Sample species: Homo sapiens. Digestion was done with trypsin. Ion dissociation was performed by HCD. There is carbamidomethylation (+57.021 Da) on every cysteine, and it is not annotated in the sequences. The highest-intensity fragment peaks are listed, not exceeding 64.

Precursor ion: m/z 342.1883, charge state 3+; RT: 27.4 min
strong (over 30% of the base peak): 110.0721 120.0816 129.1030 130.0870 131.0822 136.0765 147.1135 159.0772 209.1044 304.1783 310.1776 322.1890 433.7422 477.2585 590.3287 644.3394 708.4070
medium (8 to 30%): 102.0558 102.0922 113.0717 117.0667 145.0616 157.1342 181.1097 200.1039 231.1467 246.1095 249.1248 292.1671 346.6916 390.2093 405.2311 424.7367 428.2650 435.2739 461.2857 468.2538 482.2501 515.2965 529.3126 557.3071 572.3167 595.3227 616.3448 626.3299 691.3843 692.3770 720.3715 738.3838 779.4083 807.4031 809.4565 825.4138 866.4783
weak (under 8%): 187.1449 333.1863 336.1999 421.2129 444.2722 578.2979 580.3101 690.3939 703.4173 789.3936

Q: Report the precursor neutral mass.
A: Take the m/z, subtract 1.00728, multiply what remains by 3, and you get 1023.543 Da.

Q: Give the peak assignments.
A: y1 +K 147.1135; y2 +Y 310.1776; y4 +RE 595.3227; y5 +L 708.4070; y6 +T 809.4565; y6(2+) 405.2311; y7 +G 866.4783; y7(2+) 433.7422; y8(2+) +S 477.2585; b2 +AS 159.0772; y1-H2O 129.1030; y1-NH3 130.0870; y2-H2O 292.1671; y3-H2O 421.2129; y4-NH3 578.2979; y5-H2O 690.3939; y5-NH3 691.3843; y7-H2O(2+) 424.7367; y8-H2O(2+) 468.2538; a2 131.0822; SG-CO internal 117.0667; SG internal 145.0616; SGT internal 246.1095; GTLR internal 428.2650; immonium E 102.0558; immonium Y 136.0765

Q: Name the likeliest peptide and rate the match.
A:
1. ASGTLREYK | 0.99

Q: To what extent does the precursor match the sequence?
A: The error is +8.0 ppm, given a calculated m/z of 342.1856.